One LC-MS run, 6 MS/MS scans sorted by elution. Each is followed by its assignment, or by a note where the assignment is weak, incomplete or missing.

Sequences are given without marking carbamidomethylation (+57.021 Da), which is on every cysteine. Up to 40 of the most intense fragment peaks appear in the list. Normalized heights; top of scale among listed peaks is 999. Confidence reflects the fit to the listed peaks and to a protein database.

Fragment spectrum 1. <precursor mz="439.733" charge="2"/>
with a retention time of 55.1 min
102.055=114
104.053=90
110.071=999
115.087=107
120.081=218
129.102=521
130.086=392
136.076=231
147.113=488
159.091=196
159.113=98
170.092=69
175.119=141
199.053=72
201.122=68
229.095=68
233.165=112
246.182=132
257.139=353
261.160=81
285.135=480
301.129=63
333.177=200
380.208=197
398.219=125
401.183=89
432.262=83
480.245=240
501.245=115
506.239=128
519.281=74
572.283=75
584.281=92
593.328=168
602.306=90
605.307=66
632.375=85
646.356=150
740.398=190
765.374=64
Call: HFIFGEK with an M+1 precursor (confident, 99%)
Elemental formula: C43H60N10O10
Matched intensity: 68%
Backbone bonds with an ion: 6 of 6
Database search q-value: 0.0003
Fragment assignments: immonium E (102.055); immonium H (110.071); immonium F (120.081); y1-H2O (129.102); y1-NH3 (130.086); y1 (147.113); internal-FI-CO (233.165); a2 (257.139); internal-FI (261.160); b2 (285.135); y3 (333.177); b3-H2O (380.208); b3 (398.219); y4 (480.245); y5 (593.328); b5 (602.306); y6 (740.398)

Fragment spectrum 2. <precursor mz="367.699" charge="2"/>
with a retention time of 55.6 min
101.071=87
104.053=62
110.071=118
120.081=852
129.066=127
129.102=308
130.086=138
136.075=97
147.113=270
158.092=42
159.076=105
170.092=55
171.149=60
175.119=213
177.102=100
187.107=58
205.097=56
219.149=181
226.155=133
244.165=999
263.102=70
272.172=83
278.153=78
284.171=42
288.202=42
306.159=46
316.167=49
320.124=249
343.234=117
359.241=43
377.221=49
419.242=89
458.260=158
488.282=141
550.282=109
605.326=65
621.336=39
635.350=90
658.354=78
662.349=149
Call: AGFDVPK with an M+1 precursor (confident, 99%)
Elemental formula: C34H52N8O10
Matched intensity: 66%
Backbone bonds with an ion: 6 of 6
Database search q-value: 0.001
Fragment assignments: a2 (101.071); immonium F (120.081); b2 (129.066); y1-H2O (129.102); y1-NH3 (130.086); y1 (147.113); internal-GF-CO (177.102); internal-GF (205.097); y2-H2O (226.155); y2 (244.165); internal-FD (263.102); internal-GFD (320.124); y3 (343.234); y4 (458.260); y5 (605.326); y6 (662.349)

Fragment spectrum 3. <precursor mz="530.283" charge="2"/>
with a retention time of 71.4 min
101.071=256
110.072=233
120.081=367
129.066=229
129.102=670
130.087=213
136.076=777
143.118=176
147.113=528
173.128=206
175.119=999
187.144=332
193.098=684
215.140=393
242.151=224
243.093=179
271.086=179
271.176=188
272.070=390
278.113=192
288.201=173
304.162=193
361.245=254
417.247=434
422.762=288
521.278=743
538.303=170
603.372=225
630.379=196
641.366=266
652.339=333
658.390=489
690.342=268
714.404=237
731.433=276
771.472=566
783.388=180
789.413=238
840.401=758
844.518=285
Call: QCLQILER (confident, 99%)
Elemental formula: C44H78N14O14S
Matched intensity: 32%
Backbone bonds with an ion: 5 of 7
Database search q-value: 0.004
Fragment assignments: a1 (101.071); y1 (175.119); b2-H2O (271.086); b2-NH3 (272.070); y2 (304.162); y3 (417.247); precursor-H2O++ (521.278); y5-NH3 (641.366); y5 (658.390); y6 (771.472)

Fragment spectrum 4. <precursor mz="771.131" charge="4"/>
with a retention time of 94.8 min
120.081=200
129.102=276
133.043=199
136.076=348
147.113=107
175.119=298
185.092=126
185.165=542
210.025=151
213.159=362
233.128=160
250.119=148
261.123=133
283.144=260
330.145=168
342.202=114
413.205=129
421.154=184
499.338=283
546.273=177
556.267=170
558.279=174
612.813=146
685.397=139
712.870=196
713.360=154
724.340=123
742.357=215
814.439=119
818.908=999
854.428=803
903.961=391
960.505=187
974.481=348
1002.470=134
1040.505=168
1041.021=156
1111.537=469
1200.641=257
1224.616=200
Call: VIETDP[+15.9949]APYCIVAPDTVIHCEGEPVKR (tentative, 55%); alternatively VIETDPAP[+15.9949]YCIVAPDTVIHCEGEPVKR (doubtful, 15%)
Fragment assignments, taking the likeliest candidate: immonium C(cam) (133.043); immonium Y (136.076); y1 (175.119); internal-P[+15.9949]A (185.092); a2 (185.165); b2 (213.159); internal-PY-CO (233.128); internal-PY (261.123); b3 (342.202); internal-PDTV (413.205); internal-PYC (421.154); y4 (499.338); y14+++ (546.273); y9++ (556.267); b5 (558.279); y10++ (612.813); y6 (685.397); y12++ (712.870); b7-H2O (724.340); b7 (742.357); y7 (814.439); y14++ (818.908); y15++ (854.428); y16++ (903.961); y17++ (960.505); y8 (974.481); b9 (1002.470); y18++ (1040.505); y9 (1111.537); y10 (1224.616)

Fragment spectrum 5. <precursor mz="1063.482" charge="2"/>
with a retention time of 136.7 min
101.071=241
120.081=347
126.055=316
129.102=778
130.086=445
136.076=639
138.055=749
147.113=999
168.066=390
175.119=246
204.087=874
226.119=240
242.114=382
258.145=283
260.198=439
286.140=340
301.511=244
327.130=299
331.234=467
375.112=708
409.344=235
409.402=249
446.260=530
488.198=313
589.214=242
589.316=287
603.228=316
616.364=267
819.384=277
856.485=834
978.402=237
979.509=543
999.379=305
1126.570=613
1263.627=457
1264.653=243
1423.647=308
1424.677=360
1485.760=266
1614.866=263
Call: SDGDIDVCHFAYEAVDALK with an M+1 precursor (confident, 99%)
Elemental formula: C92H137N23O33S
Matched intensity: 55%
Backbone bonds with an ion: 12 of 18
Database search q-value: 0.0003
Fragment assignments: immonium F (120.081); y1-H2O (129.102); y1-NH3 (130.086); immonium Y (136.076); y1 (147.113); y2 (260.198); internal-GDI (286.140); y3 (331.234); b4 (375.112); y4 (446.260); b5 (488.198); b6 (603.228); y6 (616.364); y14++ (819.384); y9 (979.509); b9 (999.379); y10 (1126.570); y11 (1263.627); y12 (1423.647)

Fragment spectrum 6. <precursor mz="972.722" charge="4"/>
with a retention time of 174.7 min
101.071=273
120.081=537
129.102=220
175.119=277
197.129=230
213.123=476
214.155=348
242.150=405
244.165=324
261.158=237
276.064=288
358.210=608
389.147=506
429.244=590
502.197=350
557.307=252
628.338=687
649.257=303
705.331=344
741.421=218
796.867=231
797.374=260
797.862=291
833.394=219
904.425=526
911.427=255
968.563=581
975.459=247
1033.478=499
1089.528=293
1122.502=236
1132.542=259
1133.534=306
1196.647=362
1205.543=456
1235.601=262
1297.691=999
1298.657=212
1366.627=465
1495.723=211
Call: QLTETAM[+15.9949]HNLLENDVEQIAQLQAFVEAQTEYHR with an M+2 precursor (doubtful, 30%); alternatively QLTETAM[+15.9949]HNLLEN[+0.9840]DVEQIAQLQAFVEAQTEYHR with an M+1 precursor (doubtful, 10%); alternatively QLTETAM[+15.9949]HN[+0.9840]LLENDVEQIAQLQAFVEAQTEYHR with an M+1 precursor (doubtful, 5%)
Fragment assignments, taking the likeliest candidate: a1 (101.071); immonium F (120.081); y1 (175.119); a2 (214.155); b2 (242.150); y5 (705.331); y6 (833.394); y7 (904.425); y8 (1033.478); y9 (1132.542)

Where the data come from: The sample originates from Dreissena rostriformis bugensis. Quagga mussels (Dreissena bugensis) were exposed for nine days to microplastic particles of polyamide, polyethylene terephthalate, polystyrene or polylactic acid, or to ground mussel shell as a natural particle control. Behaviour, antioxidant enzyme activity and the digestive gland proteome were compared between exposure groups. enzyme=trypsin. Instrument: Q Exactive HF-X.